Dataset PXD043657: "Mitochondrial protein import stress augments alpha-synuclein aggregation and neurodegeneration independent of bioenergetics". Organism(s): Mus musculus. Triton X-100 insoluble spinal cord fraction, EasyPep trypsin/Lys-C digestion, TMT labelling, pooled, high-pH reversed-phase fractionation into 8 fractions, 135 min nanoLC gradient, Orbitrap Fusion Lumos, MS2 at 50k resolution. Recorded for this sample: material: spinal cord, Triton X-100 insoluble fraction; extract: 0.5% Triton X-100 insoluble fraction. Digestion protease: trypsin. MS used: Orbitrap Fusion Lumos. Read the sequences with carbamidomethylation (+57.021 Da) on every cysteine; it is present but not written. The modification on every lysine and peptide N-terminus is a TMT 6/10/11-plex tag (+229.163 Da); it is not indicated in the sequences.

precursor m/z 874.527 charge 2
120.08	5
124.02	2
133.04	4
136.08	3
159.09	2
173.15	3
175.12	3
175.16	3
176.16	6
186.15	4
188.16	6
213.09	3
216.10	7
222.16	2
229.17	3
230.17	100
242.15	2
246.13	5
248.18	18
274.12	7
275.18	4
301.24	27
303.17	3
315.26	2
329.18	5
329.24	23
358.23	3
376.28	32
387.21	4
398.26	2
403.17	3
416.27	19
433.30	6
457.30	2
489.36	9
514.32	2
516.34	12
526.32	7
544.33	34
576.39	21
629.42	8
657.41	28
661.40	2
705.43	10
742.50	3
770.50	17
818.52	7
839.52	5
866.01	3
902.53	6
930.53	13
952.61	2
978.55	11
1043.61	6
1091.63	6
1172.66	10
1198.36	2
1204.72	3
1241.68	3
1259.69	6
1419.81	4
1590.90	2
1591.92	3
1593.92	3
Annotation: y1 376.28, y2 489.36, y3 576.39, y4 705.43, y5 818.52, y6 978.55, y7 1091.63, y8 1204.72, y10 1419.81, b1 329.24, b2 416.27, b3 544.33, b4 657.41, b5 770.50, b6 930.53, b7 1043.61, b8 1172.66, b9 1259.69, b2-H2O 398.26, b3-H2O 526.32, b9-H2O 1241.68, a1 301.24, a3 516.34, a4 629.42, a5 742.50, a6 902.53, p-NH3²⁺ 866.01, internal-SQ 216.10, internal-QL 242.15, internal-LC-CO 246.13, internal-LC 274.12, internal-SQL 329.18, internal-LLC 387.21, internal-CLE 403.17, imm. C(cam) 133.04, intact tag 230.17
What it could be:
1. VSQLLCLESIK [0.99]
Modifications: only the fixed ones | Chemical formula: C72[13C]8H140N16[15N]2O22S | Monoisotopic mass: 1747.0319 Da | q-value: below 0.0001 | Measured neutral mass: 1747.039 Da | Order not shown by the fragments: none